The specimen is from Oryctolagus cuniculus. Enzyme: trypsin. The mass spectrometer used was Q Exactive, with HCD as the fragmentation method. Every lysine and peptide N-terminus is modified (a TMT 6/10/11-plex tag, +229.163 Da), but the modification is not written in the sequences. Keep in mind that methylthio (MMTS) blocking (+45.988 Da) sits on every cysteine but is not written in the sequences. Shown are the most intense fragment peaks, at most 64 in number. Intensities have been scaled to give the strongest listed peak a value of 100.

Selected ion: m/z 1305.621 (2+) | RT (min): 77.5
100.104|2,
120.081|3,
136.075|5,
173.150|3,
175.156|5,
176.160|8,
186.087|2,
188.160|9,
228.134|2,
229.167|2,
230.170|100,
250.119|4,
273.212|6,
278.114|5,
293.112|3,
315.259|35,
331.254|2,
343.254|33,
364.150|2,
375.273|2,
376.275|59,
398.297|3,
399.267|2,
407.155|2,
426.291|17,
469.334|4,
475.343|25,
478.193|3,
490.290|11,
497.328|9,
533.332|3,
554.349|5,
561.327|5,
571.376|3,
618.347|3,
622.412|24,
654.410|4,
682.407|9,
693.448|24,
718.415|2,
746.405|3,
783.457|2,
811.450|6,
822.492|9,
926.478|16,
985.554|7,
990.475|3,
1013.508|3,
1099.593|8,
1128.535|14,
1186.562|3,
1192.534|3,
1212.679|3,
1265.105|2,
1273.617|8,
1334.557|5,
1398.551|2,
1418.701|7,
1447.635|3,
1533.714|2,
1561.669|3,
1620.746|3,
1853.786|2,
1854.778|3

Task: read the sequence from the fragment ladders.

The precursor at m/z 1305.621 with charge 2+ has a neutral mass of 2609.227 Da.

Starting from water plus a proton (19.018), the y series reads from the C-terminus:
y1 376.275: +357.257 = K(+229.16)
y2 475.343: +99.068 = V
y3 622.412: +147.069 = F
y4 693.448: +71.036 = A
y5 822.492: +129.044 = E
y6 985.554: +163.062 = Y
y7 1099.593: +114.039 = N
y8 1212.679: +113.086 = L/I
y10 1418.701: +206.022 = a gap that may be C(+45.99) + G (this step gives no order)
y11 1533.714: +115.013 = tentatively D
y12 1620.746: +87.032 = S
The last y ion falls 989.49 short of MH+, which corresponds to a gap, not read here

Reading the b ions from the N-terminus, with a proton (1.007) as the start:
b1 343.254: +342.247 = L/I with the terminal +229.16
b2 490.290: +147.036 = M(+15.99)
b3 561.327: +71.037 = A
b4 618.347: +57.020 = G
b5 746.405: +128.058 = Q
b7 990.475: +244.070 = a gap that may be D + E, or M(+15.99) + P (this step gives no order)
b9 1192.534: +202.059 = a gap that may be A + M, or D + S (this step gives no order)
b11 1398.551: +206.017 = a gap that may be C(+45.99) + G (this step gives no order)

Combined: LM[Oxidation]AGQ(244.070 Da)S(115.013 Da)(206.017 Da)LNYEAFVK. These steps give only the mass of each gap. L = Leu or Ile.

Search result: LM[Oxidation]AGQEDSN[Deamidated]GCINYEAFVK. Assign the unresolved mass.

The gap of 244.070 is ED, calculated 244.070.
The gap of 115.013 is N[Deamidated], calculated 115.027.
The gap of 206.017 is GC[Methylthio], calculated 206.018.
Peptide mass: 2609.222 Da (calculated).

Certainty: very high
Annotated peaks:
- tag ion, 230.170
- y1, 376.275
- a1, 315.259
- b1, 343.254
- y2, 475.343
- y3, 622.412
- y4, 693.448
- b2-CH4SO, 426.291
- b7-CH4SO, 926.478
- b9-CH4SO, 1128.535
- b2, 490.290
- y5, 822.492
- b3-CH4SO, 497.328
- b5-CH4SO, 682.407
- prec-CH4SO++, 1273.617
- y7, 1099.593
- y10, 1418.701
- y6, 985.554
- b6-CH4SO, 811.450
- b4-CH4SO, 554.349
- b11-CH4SO, 1334.557
- NY internal, 278.114
- b3, 561.327
- immonium Y, 136.075
- NY-CO internal, 250.119
- b4, 618.347
- b7, 990.475
- b5, 746.405
- b8-CH4SO, 1013.508
- YE internal, 293.112
- y12, 1620.746
- b9, 1192.534
- b15-CH4SO 13C, 1854.778
- b12-CH4SO, 1447.635
- y8, 1212.679
- NYEA internal, 478.193
- immonium F, 120.081
- a3, 533.332
- IN internal, 228.134
- YEA internal, 364.150
- y11, 1533.714
- b15-CH4SO, 1853.786
- NYE internal, 407.155
- a5, 718.415
- b11, 1398.551
- GQ internal, 186.087